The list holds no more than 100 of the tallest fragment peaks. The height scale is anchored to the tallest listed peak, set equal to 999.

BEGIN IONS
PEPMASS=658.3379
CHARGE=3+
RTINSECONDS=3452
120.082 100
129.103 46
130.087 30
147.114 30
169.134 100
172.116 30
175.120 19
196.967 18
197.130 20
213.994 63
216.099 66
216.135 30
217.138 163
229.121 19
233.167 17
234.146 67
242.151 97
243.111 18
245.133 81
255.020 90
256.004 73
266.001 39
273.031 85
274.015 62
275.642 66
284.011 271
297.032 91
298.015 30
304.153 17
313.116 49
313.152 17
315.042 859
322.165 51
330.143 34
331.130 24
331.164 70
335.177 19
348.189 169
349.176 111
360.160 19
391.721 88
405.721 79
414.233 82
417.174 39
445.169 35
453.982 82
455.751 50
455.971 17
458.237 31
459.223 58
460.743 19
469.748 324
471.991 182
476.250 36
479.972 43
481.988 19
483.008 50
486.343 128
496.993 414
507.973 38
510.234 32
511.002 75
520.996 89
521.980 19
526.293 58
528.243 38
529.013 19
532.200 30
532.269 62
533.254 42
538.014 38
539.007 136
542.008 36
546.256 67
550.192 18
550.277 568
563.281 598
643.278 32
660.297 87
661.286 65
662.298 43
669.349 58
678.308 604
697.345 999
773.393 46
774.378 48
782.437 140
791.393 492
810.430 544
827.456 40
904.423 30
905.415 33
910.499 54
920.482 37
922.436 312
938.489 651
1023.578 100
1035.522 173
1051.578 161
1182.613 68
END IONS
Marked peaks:
  147.114 y_1 +K
  234.146 y_2 +S
  348.189 y_3 +N
  476.250 y_4 +Q
  563.281 y_5 +S
  678.308 y_6 +D
  791.393 y_7 +I
  922.436 y_8 +M
  1035.522 y_9 +L
  550.277 b_4
  275.642 b_4(2+)
  697.345 b_5 +F
  349.176 b_5(2+)
  810.430 b_6 +L
  405.721 b_6(2+)
  938.489 b_7 +Q
  469.748 b_7(2+)
  1051.578 b_8 +L
  526.293 b_8(2+)
  1182.613 b_9 +M
  129.103 y_1-H2O
  130.087 y_1-NH3
  216.135 y_2-H2O
  331.164 y_3-NH3
  458.237 y_4-H2O
  459.223 y_4-NH3
  546.256 y_5-NH3
  660.297 y_6-H2O
  661.286 y_6-NH3
  904.423 y_8-H2O
  905.415 y_8-NH3
  532.269 b_4-H2O
  533.254 b_4-NH3
  920.482 b_7-H2O
  460.743 b_7-H2O(2+)
  669.349 a_5
  782.437 a_6
  910.499 a_7
  1023.578 a_8
  216.099 internal SQ
  217.138 internal LM-CO
  229.121 internal ID
  242.151 internal LQ
  243.111 internal QN
  245.133 internal LM
  330.143 internal SQN
  360.160 internal MID
  417.174 internal SQNS
  445.169 internal DSQN
  120.082 imm. F
Top hit: [+42.0106]-HRVDFLQLMIDSQNSK
Certainty: 99%
Other contenders: none in contention
Formula: C85H137N25O27S
Calculated mass: 1971.9836 Da
Error: +4.2 ppm
Share of listed intensity explained: 66%
Backbone bonds with an ion: 12 of 15
Stretches of unproven order: H1-D4

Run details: The specimen is from Homo sapiens. Peptides were produced with trypsin as the protease. Ions fragmented via HCD.